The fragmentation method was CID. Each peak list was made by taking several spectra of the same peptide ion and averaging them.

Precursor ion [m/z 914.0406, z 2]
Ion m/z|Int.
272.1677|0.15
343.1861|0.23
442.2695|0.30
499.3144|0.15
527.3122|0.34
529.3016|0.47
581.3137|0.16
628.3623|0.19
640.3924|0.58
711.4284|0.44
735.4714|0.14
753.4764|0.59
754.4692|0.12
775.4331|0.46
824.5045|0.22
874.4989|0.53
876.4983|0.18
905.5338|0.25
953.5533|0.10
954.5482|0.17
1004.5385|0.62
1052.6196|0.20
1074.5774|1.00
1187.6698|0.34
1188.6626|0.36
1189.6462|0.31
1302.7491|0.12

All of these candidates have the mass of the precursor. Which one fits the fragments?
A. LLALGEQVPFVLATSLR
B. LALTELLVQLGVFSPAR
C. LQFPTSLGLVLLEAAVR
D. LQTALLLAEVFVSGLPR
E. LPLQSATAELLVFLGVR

The answer is D. A count of matched b and y ions gives 1 for A, 1 for B, 0 for C, 14 for D and 1 for E.

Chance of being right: 99%
Peak labels:
272.1677	y2
442.2695	y4
499.3144	a5
527.3122	b5
529.3016	y5
628.3623	y6
640.3924	b6
735.4714	b7-18
753.4764	b7
754.4692	b7 13C
775.4331	y7
824.5045	b8
874.4989	y8
953.5533	b9
1052.6196	b10
1074.5774	y10
1187.6698	y11
1188.6626	y11 13C
1189.6462	y11 13C2